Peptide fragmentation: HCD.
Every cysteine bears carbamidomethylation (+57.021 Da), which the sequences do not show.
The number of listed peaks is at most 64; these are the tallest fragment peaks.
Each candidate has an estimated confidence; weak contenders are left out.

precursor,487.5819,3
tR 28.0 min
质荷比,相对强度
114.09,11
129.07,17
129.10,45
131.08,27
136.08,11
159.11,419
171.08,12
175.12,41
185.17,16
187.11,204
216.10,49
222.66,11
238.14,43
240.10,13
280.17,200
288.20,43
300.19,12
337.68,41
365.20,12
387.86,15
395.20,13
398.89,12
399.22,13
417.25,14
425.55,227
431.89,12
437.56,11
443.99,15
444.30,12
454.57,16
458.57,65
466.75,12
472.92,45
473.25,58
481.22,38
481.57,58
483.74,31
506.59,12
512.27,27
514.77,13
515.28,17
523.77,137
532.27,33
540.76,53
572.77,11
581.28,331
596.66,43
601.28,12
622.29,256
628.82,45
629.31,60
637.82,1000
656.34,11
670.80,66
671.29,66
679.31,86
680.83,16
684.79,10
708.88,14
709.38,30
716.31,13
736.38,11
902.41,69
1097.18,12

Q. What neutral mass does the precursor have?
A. A neutral mass of 1459.724 Da follows from (m/z − 1.00728) × 3.

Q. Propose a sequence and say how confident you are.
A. SVLDEKDDDRIR [secure]

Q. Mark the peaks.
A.
a2: 159.11
y1: 175.12
b2: 187.11
y3^2: 222.66
y4^2: 280.17
y2: 288.20
b3: 300.19
y5^2: 337.68
y9^3: 387.86
y6^2: 395.20
y10^3: 425.55
y3: 444.30
y11^3: 458.57
y8^2: 523.77
y9-NH3^2: 572.77
y9^2: 581.28
y10-H2O^2: 628.82
y10-NH3^2: 629.31
y10^2: 637.82
y5-H2O: 656.34
b8: 902.41